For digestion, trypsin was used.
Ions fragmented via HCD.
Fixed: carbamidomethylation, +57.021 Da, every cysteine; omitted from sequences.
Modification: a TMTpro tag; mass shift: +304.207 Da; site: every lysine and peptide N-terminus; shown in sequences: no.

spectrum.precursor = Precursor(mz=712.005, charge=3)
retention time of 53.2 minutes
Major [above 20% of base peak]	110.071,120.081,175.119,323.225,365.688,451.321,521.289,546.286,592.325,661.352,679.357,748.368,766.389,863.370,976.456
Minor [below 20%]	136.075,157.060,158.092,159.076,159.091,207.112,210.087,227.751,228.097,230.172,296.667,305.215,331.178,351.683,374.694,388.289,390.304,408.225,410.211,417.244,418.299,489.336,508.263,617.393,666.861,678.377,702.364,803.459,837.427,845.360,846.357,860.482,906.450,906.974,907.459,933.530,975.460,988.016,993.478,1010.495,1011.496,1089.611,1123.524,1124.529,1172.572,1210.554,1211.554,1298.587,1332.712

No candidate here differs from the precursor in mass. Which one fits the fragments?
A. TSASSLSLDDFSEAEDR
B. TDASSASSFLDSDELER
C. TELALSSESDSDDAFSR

Option B. Matched ions (b and y): 1 for A, 13 for B and 1 for C.

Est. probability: 99%
Identified fragments: 120.081: immonium F | 158.092: y1-NH3 | 159.076: internal AS | 175.119: y1 | 305.215: whole tag | 417.244: y3 | 521.289: b2 | 546.286: y4 | 592.325: b3 | 661.352: b4-H2O | 679.357: b4 | 766.389: b5 | 837.427: b6 | 845.360: y7-H2O | 846.357: y7-H2O isotope | 863.370: y7 | 906.450: b7-H2O | 976.456: y8 | 993.478: b8-H2O | 1011.496: b8 | 1123.524: y9 | 1210.554: y10